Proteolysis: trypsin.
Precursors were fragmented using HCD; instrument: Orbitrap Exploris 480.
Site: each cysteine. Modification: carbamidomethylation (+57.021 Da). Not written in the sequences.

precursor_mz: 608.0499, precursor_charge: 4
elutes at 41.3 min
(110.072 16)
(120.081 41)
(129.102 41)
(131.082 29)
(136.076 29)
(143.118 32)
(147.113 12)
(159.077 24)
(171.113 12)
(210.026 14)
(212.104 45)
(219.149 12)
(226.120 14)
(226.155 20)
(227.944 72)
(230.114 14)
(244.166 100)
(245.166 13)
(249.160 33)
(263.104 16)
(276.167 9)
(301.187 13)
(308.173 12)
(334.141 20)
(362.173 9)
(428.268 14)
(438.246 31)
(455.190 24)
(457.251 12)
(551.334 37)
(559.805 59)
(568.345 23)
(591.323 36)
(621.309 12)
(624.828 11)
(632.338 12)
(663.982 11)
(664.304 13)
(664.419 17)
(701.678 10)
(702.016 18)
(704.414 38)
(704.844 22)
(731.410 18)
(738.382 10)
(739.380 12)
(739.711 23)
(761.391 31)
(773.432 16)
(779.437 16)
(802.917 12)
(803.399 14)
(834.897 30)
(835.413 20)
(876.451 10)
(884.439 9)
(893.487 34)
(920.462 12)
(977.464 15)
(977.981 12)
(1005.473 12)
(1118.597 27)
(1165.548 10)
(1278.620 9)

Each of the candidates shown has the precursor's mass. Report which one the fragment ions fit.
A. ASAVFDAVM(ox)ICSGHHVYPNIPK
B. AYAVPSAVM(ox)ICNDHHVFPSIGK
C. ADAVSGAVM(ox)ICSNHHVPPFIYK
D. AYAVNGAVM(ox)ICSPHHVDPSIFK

A fits best.

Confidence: confident, 99%
Peaks accounted for: 147.113 is y1 | 244.166 is y2 | 568.345 is y5 | 731.410 is y6 | 624.828 is y11(2+) | 704.844 is y12(2+) | 834.897 is y14(2+) | 884.439 is y15(2+) | 977.464 is y17(2+) | 159.077 is b2 | 230.114 is b3 | 761.391 is b8 | 129.102 is y1-H2O | 226.155 is y2-H2O | 212.104 is b3-H2O | 131.082 is a2 | 334.141 is int. FDA | 362.173 is int. VFD | 110.072 is Imm-H | 120.081 is Imm-F | 136.076 is Imm-Y